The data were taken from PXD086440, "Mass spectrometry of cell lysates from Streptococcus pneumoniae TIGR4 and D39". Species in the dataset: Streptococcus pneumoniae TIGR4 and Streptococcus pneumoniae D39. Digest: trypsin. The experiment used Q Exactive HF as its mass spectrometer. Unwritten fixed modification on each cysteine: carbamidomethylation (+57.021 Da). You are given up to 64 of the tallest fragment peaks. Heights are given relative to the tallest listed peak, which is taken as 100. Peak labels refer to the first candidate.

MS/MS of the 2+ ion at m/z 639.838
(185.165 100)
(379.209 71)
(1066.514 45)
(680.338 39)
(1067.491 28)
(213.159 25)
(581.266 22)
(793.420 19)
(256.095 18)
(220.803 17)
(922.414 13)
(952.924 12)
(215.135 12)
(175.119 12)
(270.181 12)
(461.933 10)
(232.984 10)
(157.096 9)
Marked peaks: y1 +R at 175.119; y3 +GF at 379.209; y5 +SD at 581.266; y6 +V at 680.338; y7 +I at 793.420; y10 +GSE at 1066.514; b2 +LV at 213.159; b3 +G at 270.181; a2 at 185.165; VG internal at 157.096
Possible sequences:
  LVGSEIVSDGFR, 0.99
Monoisotopic mass: 1277.6616 Da | Cleavages seen: 7 of 11 | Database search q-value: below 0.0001 | Protein match: Sugar ABC transporter, ATP-binding protein (SPD_1409, A0A0H2ZMS4) | Species: Streptococcus pneumoniae | Precursor neutral mass: 1277.661 Da